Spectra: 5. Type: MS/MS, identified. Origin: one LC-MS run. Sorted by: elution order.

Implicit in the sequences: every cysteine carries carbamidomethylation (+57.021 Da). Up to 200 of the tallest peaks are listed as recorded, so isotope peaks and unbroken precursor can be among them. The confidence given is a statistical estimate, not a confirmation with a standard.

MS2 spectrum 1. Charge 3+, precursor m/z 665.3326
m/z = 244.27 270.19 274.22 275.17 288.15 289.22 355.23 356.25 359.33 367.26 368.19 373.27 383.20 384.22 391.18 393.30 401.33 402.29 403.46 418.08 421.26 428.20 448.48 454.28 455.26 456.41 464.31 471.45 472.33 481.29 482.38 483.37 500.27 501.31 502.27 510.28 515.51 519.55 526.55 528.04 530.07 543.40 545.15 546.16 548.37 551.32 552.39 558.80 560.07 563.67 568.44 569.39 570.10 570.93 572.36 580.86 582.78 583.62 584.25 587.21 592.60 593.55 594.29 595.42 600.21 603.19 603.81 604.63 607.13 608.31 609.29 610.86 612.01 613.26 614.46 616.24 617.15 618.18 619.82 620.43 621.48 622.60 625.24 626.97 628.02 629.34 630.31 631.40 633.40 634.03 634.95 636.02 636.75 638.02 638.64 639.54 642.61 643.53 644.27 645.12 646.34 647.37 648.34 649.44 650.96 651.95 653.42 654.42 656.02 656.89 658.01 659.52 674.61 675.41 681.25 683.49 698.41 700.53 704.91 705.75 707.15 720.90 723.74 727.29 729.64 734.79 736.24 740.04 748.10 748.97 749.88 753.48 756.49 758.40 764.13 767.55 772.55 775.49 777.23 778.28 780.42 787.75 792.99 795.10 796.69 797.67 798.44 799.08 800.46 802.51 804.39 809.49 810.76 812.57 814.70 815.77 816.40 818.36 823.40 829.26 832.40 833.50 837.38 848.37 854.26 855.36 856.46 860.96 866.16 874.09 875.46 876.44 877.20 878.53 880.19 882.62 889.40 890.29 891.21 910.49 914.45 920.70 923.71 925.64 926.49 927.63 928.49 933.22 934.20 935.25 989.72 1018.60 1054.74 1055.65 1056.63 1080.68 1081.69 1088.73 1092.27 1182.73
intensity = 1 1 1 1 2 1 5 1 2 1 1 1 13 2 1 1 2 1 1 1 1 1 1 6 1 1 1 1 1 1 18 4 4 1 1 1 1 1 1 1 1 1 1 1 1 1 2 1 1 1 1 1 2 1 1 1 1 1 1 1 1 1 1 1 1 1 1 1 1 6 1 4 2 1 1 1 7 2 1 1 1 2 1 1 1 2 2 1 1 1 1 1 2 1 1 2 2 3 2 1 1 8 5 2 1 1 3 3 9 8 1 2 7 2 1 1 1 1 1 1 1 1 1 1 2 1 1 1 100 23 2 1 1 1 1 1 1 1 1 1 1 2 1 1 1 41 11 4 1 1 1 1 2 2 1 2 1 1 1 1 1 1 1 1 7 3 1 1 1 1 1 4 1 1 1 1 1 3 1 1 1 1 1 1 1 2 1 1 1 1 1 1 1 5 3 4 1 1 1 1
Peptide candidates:
  ESALVFDPQSSSISNKER (confidence 90%)
Identified fragments: 617.15 (y11++); 674.61 (y12++); 748.10 (y13++); 797.67 (y14++); 854.26 (y15++); 500.27 (b5); 647.37 (b6); 383.20 (b4-H2O); 482.38 (b5-H2O); 384.22 (b4-H2O M+1); 483.37 (b5-H2O M+1); 501.31 (b5 M+1)

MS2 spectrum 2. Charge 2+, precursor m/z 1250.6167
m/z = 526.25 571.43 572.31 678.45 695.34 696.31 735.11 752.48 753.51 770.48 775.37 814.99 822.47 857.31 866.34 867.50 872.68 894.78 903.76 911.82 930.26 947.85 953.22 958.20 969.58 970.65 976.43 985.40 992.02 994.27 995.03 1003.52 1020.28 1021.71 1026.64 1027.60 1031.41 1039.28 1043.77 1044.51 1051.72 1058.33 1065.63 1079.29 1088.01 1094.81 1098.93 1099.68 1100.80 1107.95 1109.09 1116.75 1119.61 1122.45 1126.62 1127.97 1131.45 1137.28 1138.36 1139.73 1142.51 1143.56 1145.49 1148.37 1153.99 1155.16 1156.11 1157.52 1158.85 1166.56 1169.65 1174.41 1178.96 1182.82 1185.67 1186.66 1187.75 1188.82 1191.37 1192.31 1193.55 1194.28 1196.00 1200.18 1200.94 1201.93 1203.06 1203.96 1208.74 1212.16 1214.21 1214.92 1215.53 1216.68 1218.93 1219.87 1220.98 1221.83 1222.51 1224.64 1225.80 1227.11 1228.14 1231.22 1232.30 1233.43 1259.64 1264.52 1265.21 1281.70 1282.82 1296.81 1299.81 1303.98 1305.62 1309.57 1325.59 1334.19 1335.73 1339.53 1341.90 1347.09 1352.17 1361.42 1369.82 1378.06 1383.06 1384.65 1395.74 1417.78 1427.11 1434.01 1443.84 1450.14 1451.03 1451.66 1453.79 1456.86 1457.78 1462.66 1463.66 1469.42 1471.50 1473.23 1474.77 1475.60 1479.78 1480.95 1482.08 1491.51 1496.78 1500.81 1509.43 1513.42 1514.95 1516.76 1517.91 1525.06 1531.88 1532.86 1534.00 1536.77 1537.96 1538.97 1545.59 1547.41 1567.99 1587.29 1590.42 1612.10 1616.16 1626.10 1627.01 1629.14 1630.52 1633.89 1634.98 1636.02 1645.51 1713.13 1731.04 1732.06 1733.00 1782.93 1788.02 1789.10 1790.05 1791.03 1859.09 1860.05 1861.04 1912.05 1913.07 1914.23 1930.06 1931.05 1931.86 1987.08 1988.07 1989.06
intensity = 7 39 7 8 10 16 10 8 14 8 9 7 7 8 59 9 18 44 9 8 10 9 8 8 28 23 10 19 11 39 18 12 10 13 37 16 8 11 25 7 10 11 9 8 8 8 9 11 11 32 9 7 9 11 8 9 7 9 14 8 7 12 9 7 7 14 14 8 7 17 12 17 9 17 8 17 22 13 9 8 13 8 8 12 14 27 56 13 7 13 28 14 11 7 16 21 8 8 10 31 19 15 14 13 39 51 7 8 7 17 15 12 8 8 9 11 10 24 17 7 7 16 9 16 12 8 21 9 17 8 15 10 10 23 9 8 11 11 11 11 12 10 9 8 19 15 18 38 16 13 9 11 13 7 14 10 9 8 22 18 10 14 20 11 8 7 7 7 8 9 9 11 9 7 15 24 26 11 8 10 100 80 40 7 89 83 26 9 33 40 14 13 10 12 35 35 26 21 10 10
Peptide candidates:
  GNDGAVGAAGPPGPTGPTGPPGFPGAAGAK (confidence 99%)
Identified fragments: 571.43 (y7); 872.68 (y10); 969.58 (y11); 1026.64 (y12); 1224.64 (y14); 1281.70 (y15); 1479.78 (y17); 1633.89 (y19); 1731.04 (y20); 866.34 (y20++); 1788.02 (y21); 894.78 (y21++); 1859.09 (y22); 930.26 (y22++); 1930.06 (y23); 1987.08 (y24); 994.27 (y24++); 1043.77 (y25++); 1079.29 (y26++); 1107.95 (y27++); 770.48 (b10); 867.50 (b11); 1021.71 (b13); 1474.77 (b18); 1531.88 (b19); 1782.93 (b22); 695.34 (b9-H2O); 696.31 (b9-NH3); 752.48 (b10-H2O); 753.51 (b10-NH3); 1003.52 (b13-H2O); 1259.64 (b16-NH3); 1457.78 (b18-NH3); 1912.05 (b23-H2O or y23-H2O); 572.31 (y7 M+1); 1027.60 (y12 M+1); 1225.80 (y14 M+1); 1282.82 (y15 M+1); 1475.60 (b18 M+1); 1532.86 (b19 M+1); 1634.98 (y19 M+1); 1732.06 (y20 M+1); 1789.10 (y21 M+1); 1860.05 (y22 M+1); 1931.05 (y23 M+1); 1988.07 (y24 M+1)

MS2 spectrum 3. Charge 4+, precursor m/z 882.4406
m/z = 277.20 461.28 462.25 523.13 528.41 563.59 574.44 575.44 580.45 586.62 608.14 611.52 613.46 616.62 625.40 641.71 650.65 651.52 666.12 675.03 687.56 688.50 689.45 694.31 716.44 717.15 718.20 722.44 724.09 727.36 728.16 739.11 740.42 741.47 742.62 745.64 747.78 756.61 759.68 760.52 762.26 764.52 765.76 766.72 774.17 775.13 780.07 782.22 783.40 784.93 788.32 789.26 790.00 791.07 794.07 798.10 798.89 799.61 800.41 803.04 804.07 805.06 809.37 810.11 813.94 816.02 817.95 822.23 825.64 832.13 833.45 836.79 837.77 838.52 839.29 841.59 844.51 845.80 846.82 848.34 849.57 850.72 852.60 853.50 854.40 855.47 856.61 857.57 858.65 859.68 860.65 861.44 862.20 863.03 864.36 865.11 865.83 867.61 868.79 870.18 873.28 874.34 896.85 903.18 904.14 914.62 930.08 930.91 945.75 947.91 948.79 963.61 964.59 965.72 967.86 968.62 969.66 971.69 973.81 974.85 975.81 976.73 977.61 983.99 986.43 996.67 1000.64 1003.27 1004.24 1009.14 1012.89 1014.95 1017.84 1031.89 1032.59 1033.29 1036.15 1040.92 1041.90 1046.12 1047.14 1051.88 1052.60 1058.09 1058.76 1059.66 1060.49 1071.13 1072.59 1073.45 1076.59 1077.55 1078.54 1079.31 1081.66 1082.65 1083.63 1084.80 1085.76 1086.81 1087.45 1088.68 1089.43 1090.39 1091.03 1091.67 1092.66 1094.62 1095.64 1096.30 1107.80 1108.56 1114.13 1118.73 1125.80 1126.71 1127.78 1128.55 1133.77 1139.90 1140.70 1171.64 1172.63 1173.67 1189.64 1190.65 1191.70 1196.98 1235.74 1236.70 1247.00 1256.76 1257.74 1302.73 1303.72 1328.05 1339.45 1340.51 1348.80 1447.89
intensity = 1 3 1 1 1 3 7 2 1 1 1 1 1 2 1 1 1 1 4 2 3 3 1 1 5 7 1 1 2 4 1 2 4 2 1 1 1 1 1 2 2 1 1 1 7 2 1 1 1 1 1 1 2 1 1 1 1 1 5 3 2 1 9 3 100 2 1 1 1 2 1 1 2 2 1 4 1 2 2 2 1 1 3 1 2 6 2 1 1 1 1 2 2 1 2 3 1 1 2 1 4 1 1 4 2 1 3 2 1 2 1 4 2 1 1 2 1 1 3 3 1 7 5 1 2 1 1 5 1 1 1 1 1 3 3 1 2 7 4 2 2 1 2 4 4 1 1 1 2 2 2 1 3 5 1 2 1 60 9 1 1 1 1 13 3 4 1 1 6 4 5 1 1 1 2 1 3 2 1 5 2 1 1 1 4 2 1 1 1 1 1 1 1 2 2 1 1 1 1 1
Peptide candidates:
  FEPFSNKGQTLVVQFTVKHEQNIDCGGGYVK (confidence 99%)
Identified fragments: 740.42 (y7); 855.47 (y8); 852.60 (y15++); 903.18 (y16++); 976.73 (y17++); 1090.39 (y19++); 741.47 (y7 M+1); 856.61 (y8 M+1)

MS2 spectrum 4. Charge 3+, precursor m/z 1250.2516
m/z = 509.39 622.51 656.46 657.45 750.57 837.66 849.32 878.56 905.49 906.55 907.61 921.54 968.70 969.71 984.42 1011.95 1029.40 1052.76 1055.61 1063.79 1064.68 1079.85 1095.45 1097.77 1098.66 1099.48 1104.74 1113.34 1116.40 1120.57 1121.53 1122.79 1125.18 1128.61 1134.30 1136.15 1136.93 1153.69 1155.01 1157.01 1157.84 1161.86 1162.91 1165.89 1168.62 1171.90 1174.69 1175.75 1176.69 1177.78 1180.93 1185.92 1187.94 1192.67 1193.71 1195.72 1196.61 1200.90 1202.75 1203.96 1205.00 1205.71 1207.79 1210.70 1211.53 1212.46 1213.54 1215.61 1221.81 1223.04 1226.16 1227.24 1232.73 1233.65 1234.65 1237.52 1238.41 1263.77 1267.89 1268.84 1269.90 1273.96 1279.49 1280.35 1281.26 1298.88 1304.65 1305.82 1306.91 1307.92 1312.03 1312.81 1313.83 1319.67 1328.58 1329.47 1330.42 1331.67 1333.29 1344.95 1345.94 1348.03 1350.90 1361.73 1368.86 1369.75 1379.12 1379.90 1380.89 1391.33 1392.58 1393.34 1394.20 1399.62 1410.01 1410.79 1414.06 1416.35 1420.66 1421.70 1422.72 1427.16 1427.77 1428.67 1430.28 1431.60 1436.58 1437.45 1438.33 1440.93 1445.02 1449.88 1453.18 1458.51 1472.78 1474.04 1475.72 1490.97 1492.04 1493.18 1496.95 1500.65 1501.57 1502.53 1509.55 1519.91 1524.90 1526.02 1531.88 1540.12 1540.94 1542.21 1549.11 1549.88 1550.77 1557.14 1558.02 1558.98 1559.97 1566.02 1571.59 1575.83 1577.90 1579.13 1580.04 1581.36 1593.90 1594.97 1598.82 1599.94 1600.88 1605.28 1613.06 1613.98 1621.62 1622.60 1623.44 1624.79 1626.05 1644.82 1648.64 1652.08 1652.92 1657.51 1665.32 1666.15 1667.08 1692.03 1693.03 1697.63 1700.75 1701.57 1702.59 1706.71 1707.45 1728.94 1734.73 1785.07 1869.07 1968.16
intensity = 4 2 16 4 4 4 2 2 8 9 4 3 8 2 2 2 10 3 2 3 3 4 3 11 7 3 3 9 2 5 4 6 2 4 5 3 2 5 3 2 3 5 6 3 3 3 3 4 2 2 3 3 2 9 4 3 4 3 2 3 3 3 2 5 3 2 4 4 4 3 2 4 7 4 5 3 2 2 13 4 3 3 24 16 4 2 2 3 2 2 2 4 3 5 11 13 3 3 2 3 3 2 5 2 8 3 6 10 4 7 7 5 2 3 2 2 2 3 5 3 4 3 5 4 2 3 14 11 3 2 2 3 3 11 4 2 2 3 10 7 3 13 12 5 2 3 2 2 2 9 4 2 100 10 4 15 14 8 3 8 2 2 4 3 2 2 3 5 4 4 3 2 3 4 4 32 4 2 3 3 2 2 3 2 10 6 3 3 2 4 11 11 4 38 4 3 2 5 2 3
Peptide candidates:
  YWASELQNTVAYQCVQLHGGWGYMWEYPIAK (confidence 99%)
Identified fragments: 906.55 (y7); 968.70 (y16++); 1279.49 (y21++); 1328.58 (y22++); 1436.58 (y24++); 1557.14 (y26++); 878.56 (b7); 1192.67 (b10); 1500.65 (y12 or y25++); 1700.75 (y29++ or b28-H2O++); 1193.71 (b10 M+1)

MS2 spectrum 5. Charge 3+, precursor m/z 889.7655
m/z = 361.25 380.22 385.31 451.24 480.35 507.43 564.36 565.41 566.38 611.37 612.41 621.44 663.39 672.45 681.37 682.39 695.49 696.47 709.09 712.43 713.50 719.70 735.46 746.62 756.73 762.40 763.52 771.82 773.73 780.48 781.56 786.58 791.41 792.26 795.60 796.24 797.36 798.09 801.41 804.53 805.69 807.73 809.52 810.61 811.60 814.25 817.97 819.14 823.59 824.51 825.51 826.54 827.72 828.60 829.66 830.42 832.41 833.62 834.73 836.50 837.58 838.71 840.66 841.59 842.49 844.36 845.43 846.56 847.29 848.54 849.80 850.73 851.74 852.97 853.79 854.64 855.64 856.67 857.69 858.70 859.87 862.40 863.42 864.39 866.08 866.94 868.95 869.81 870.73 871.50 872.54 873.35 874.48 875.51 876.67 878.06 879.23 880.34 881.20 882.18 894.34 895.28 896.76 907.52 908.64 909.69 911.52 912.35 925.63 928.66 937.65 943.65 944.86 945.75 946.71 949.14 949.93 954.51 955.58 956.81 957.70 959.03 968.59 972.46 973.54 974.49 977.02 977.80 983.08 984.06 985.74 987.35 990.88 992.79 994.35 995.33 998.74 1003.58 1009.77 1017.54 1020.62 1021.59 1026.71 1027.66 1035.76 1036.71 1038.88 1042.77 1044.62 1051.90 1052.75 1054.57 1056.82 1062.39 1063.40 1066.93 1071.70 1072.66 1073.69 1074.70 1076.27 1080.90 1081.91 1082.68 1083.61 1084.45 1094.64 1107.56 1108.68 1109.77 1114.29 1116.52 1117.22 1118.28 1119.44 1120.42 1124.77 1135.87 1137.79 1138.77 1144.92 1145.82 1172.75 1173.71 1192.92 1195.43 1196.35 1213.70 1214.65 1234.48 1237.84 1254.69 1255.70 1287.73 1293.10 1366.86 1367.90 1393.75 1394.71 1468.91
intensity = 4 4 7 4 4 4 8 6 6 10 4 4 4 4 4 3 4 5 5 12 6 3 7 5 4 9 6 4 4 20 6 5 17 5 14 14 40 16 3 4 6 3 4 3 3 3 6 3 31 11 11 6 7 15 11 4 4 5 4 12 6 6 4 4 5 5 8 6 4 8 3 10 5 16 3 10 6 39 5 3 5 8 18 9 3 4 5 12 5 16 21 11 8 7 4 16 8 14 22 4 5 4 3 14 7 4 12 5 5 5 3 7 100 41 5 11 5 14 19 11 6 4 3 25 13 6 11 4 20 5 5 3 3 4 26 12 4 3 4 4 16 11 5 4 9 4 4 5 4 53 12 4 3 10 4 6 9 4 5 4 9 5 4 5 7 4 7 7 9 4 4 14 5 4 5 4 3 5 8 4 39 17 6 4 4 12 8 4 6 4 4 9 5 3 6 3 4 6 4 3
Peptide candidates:
  DYTGEDVTPENFLAVLRGDEEAVK (confidence 90%)
Identified fragments: 944.86 (y17++); 994.35 (y18++); 1051.90 (y19++); 1116.52 (y20++); 1144.92 (y21++); 1195.43 (y22++); 797.36 (y22+++); 380.22 (b3); 780.48 (b7); 881.20 (b8); 863.42 (b8-H2O); 781.56 (b7 M+1); 864.39 (b8-H2O M+1); 882.18 (b8 M+1)

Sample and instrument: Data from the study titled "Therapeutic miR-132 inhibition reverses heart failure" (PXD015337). Species sampled: Rattus norvegicus. Conditions of this sample: material: neonatal rat cardiomyocytes, membrane protein fraction. Proteolysis: trypsin. Instrument | Orbitrap Fusion Lumos. Fragment m/z values are accurate only to about 0.5.